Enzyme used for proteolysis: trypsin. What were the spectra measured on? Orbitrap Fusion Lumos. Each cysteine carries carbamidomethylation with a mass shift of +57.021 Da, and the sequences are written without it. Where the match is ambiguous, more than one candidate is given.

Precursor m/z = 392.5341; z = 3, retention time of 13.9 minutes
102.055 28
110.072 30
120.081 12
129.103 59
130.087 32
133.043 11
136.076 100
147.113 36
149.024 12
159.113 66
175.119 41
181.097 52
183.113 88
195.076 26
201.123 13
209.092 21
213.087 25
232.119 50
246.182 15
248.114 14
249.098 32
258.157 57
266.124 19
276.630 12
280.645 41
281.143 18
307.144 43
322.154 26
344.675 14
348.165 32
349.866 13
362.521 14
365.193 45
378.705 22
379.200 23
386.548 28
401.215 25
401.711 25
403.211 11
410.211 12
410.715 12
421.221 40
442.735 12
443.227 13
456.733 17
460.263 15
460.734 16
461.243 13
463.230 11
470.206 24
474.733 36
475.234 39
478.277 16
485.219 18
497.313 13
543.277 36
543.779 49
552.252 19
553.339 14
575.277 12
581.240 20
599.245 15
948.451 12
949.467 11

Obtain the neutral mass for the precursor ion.
The expression (m/z − 1.00728) × 3 evaluates to 1174.580 Da.

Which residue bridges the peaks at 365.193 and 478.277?
The distance between the peaks is 113.084, which fits the residue mass of leucine or isoleucine (L/I), 113.084.

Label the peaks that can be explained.
147.113 = y1 +K; 307.144 = y2 +C; 470.206 = y3 +Y; 599.245 = y4 +E; 266.124 = b2 +QH; 365.193 = b3 +V; 478.277 = b4 +I; 129.103 = y1-H2O; 130.087 = y1-NH3; 581.240 = y4-H2O; 248.114 = b2-H2O; 249.098 = b2-NH3; 348.165 = b3-NH3; 460.263 = b4-H2O; 102.055 = E immonium; 110.072 = H immonium; 133.043 = C(cam) immonium; 136.076 = Y immonium

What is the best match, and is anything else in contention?
QHVIVEYCK (99%)